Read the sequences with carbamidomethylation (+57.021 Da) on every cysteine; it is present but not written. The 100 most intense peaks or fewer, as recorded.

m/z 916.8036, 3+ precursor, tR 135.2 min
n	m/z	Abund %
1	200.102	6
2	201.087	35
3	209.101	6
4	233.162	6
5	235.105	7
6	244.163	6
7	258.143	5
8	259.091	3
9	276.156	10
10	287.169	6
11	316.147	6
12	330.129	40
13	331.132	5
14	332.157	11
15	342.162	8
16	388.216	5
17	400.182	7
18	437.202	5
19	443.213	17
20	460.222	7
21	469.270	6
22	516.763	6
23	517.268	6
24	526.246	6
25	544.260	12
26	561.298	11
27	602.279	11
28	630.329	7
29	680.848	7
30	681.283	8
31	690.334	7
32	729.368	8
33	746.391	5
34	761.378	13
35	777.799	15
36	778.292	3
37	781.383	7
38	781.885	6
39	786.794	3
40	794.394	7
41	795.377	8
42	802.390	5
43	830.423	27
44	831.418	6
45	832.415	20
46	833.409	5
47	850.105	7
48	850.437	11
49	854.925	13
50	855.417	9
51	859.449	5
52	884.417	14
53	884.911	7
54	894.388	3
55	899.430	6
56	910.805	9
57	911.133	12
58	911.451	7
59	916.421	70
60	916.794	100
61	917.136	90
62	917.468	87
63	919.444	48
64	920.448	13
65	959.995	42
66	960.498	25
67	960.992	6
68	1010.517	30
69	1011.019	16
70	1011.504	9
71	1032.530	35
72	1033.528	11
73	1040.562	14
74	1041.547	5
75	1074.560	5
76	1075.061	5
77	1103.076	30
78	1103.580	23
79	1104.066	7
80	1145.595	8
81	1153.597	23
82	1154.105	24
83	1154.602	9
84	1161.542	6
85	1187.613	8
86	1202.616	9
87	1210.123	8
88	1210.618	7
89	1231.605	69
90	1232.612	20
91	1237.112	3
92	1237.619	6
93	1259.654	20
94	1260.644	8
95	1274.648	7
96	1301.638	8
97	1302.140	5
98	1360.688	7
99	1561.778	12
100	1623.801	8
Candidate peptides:
  AEELTGKTPIFGGSTGGLLSAAEREEK | 99%
PTMs: none
Chemical formula: C118H194N32O43
Theoretical neutral mass: 2747.3978 Da
Error: -3.2 ppm
Intensity explained: 55%
Cleavages seen: 22 of 26
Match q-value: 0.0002
Precursor neutral mass: 2747.389 Da
Stretches of unproven order: A1-E2, G12-S14, R24-E25
Peaks accounted for:
| m/z | ion |
|---|---|
| 276.156 | y2 |
| 561.298 | y4 |
| 690.334 | y5 |
| 761.378 | y6 |
| 832.415 | y7 |
| 919.444 | y8 |
| 460.222 | y8++ |
| 1032.530 | y9 |
| 516.763 | y9++ |
| 1145.595 | y10 |
| 1202.616 | y11 |
| 1259.654 | y12 |
| 630.329 | y12++ |
| 1360.688 | y13 |
| 680.848 | y13++ |
| 1561.778 | y16 |
| 781.383 | y16++ |
| 854.925 | y17++ |
| 911.451 | y18++ |
| 959.995 | y19++ |
| 1010.517 | y20++ |
| 1074.560 | y21++ |
| 1103.076 | y22++ |
| 1153.597 | y23++ |
| 1210.123 | y24++ |
| 1274.648 | y25++ |
| 850.105 | y25+++ |
| 201.087 | b2 |
| 330.129 | b3 |
| 443.213 | b4 |
| 544.260 | b5 |
| 729.368 | b7 |
| 830.423 | b8 |
| 1040.562 | b10 |
| 1187.613 | b11 |
| 802.390 | b17++ |
| 1237.112 | b25++ |
| 1301.638 | b26++ |
| 258.143 | y2-H2O |
| 526.246 | b5-H2O |
| 910.805 | precursor-H2O+++ |
| 259.091 | internal-EE |
| 287.169 | internal-TGK |
| 388.216 | internal-TGKT |
| 331.132 | b3 iso1 |
| 517.268 | y9++ iso1 |
| 781.885 | y16++ iso1 |
| 850.437 | y25+++ iso1 |
| 911.133 | precursor-H2O+++ iso1 |
| 920.448 | y8 iso1 |
| 960.498 | y19++ iso1 |
| 960.992 | y19++ iso2 |
| 1011.019 | y20++ iso1 |
| 1033.528 | y9 iso1 |
| 1075.061 | y21++ iso1 |
| 1103.580 | y22++ iso1 |
| 1154.105 | y23++ iso1 |
| 1154.602 | y23++ iso2 |
| 1210.618 | y24++ iso1 |
| 1237.619 | b25++ iso1 |
| 1302.140 | b26++ iso1 |

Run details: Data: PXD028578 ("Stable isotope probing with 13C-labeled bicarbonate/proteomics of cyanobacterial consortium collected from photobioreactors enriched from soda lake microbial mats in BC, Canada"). Material from Phormidium sp. OSCR was analysed. Stable isotope probing with 13C-bicarbonate combined with metaproteomics was used to follow carbon transfer from the cyanobacterium Candidatus Phormidium alkaliphilum to heterotrophic members of an alkaliphilic soda-lake consortium. Cultures from a stirred photobioreactor received 2% 13C bicarbonate under a 16:8 h light:dark cycle. Samples were taken initially and at the end of each day and night over two days. Recorded for this sample: material: cell pellet; treatment: 13C-bicarbonate (2% 13C); setting: stirred photobioreactor, 16:8 h light:dark. The protease used was trypsin. Instrument: Q Exactive, HCD.